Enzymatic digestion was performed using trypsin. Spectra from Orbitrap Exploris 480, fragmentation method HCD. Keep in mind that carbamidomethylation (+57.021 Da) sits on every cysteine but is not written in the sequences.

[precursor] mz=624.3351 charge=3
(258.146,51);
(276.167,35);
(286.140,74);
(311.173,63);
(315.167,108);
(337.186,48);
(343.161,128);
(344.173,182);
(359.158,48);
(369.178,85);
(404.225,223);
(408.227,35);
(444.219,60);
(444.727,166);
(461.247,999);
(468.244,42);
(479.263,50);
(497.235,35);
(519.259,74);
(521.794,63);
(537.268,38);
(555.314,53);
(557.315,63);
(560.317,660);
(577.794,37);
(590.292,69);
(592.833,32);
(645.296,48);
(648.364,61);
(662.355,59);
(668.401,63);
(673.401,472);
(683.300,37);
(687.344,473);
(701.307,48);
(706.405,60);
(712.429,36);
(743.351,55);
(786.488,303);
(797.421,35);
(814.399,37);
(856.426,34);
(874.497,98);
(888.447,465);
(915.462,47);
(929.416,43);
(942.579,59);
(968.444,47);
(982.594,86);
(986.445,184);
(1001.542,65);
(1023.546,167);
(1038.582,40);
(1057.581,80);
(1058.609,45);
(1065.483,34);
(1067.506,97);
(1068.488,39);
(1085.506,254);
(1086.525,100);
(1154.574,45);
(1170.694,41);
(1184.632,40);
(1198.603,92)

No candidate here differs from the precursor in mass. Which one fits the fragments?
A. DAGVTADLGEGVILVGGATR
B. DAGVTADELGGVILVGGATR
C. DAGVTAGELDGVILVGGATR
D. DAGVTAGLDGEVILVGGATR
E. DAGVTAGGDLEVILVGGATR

It is C, DAGVTAGELDGVILVGGATR.

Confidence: firm
Peak labels: {"276.17": "y2", "404.23": "y4", "461.25": "y5", "560.32": "y6", "673.40": "y7", "786.49": "y8", "942.58": "y10", "1057.58": "y11", "1170.69": "y12", "343.16": "b4", "701.31": "b8", "814.40": "b9", "929.42": "b10", "986.45": "b11", "1085.51": "b12", "1198.60": "b13", "444.22": "y5-NH3", "497.24": "b6-H2O", "683.30": "b8-H2O", "968.44": "b11-H2O", "1067.51": "b12-H2O", "315.17": "a4", "258.15": "int(GVT)", "286.14": "int(LDG)", "359.16": "int(TAGE)"}